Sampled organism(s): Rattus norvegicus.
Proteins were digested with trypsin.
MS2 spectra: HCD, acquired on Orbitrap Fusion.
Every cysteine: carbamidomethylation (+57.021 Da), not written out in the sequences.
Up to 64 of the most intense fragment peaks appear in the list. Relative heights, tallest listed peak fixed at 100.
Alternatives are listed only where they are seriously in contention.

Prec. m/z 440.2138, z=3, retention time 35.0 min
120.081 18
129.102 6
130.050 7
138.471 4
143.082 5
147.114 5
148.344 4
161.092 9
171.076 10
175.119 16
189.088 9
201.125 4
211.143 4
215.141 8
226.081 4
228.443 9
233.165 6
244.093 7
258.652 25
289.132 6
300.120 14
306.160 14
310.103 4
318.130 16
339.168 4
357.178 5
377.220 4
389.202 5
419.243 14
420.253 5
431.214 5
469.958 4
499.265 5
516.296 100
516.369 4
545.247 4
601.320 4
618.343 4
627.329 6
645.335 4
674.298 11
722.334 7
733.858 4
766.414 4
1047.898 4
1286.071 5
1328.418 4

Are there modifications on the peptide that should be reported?
Negative.

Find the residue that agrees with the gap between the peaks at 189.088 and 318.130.
A difference of 129.042 is observed; it matches glutamate (E), residue mass 129.043.

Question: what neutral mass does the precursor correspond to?
(m/z − 1.00728) × 3 = 1317.620 Da.

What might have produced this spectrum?
STELNEEPLMR - almost certain

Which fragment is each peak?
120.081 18 n/a
129.102 6 n/a
130.050 7 n/a
138.471 4 n/a
143.082 5 n/a
147.114 5 n/a
148.344 4 n/a
161.092 9 a(2)
171.076 10 b(2)-H2O
175.119 16 y(1)
189.088 9 b(2)
201.125 4 n/a
211.143 4 internal PL
215.141 8 n/a
226.081 4 internal NE-H2O
228.443 9 n/a
233.165 6 n/a
244.093 7 internal NE
258.652 25 y(4)²⁺
289.132 6 y(2)-NH3
300.120 14 b(3)-H2O
306.160 14 y(2)
310.103 4 n/a
318.130 16 b(3)
339.168 4 internal ELN-H2O
357.178 5 internal ELN
377.220 4 n/a
389.202 5 n/a
419.243 14 y(3)
420.253 5 n/a
431.214 5 b(4)
469.958 4 n/a
499.265 5 y(4)-NH3
516.296 100 y(4)
516.369 4 n/a
545.247 4 n/a
601.320 4 n/a
618.343 4 n/a
627.329 6 y(5)-H2O
645.335 4 y(5)
674.298 11 b(6)
722.334 7 n/a
733.858 4 n/a
766.414 4 n/a
1047.898 4 n/a
1286.071 5 n/a
1328.418 4 n/a

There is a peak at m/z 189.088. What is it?
Peak m/z 189.088 -> b(2): the first 2 residues (ST), charge 1+.

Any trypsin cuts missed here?
It has none.

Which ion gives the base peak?
Ion: y(4). m/z: 516.296. Corresponds to the last 4 residues (PLMR), charge 1+.

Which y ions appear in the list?
y1, y2, y3, y4 and y5.